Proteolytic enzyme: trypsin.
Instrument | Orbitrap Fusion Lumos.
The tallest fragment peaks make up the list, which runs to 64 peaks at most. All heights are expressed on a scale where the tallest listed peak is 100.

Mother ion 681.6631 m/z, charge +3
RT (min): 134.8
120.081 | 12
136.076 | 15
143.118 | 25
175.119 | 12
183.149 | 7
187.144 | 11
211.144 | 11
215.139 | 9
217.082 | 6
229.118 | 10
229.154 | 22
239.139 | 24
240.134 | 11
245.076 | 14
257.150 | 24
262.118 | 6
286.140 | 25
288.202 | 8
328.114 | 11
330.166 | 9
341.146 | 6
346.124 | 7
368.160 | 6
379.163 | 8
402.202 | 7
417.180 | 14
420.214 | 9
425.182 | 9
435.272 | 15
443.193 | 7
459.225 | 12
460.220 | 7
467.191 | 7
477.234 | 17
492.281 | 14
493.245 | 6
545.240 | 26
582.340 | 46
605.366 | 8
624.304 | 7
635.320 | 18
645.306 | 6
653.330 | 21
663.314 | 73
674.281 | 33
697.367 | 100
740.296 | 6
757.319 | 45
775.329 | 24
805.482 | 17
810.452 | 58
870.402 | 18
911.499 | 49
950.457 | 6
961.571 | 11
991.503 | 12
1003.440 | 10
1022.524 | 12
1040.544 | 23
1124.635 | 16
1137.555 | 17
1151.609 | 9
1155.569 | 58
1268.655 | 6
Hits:
1) (cam)-IDMQETIDETLDFFLR | 0.55
2) ID(cam)MQETIDETLDFFLR | 0.15
3) none of these | 0.30
Precursor neutral mass: 2041.967 Da
Annotation (best match):
697.37	y5
1155.57	y9
810.45	y6
911.50	y7
582.34	y4
757.32	b6-H2O
674.28	b5
545.24	b4
286.14	b2
143.12	a1
775.33	b6
1040.54	y8
870.40	b7-H2O
1137.56	y9-H2O
477.23	int(TLDF)
435.27	y3
417.18	b3
245.08	int(DE)
175.12	y1
120.08	immonium F
1022.52	y8-H2O
187.14	int(TI-CO)
328.11	int(DET-H2O)
1003.44	b8
229.12	int(ID)
215.14	int(TI)
330.17	int(TID)
288.20	y2
346.12	int(DET)
217.08	int(DE-CO)
1268.66	y10